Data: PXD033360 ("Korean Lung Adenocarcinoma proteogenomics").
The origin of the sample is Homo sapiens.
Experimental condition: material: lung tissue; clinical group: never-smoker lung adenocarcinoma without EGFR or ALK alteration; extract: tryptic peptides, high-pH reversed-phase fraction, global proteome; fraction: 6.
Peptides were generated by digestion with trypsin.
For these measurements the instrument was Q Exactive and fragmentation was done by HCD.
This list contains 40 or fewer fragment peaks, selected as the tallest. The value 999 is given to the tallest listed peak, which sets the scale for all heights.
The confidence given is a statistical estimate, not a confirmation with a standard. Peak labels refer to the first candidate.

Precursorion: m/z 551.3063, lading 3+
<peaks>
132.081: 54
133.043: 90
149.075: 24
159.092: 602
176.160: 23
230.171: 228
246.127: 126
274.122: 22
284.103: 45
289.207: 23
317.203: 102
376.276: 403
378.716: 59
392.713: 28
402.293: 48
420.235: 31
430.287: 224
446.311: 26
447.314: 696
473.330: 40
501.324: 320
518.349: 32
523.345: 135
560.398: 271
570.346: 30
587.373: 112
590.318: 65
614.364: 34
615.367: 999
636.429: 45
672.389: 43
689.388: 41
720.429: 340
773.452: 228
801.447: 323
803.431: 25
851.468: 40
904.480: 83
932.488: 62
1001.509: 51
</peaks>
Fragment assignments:
133.043  imm. C(cam)
159.092  imm. W
230.171  intact tag
246.127  internal C(cam)L-CO
274.122  internal C(cam)L
289.207  a1
317.203  b1
376.276  y1
402.293  a2
430.287  b2
447.314  y2
473.330  a3
501.324  b3
560.398  y3
587.373  a4
615.367  b4
720.429  y4
773.452  a5
801.447  b5
851.468  y5
932.488  b6
Putative peptide: (tmt)-SLANWMC(cam)LAK(tmt) (confidence 0.99)
Modifications: a TMT 6/10/11-plex tag on the N-terminus, carbamidomethylation on C7 and a TMT 6/10/11-plex tag on K10 | Formula: C68[13C]8H124N16[15N]2O18S2 | Error: -1.3 ppm | From protein: Lysozyme C (LYZ, P61626) | Location: 42-51 | Taxon: Homo sapiens | Termini: one end was not made by the enzyme | Order not shown by the fragments: none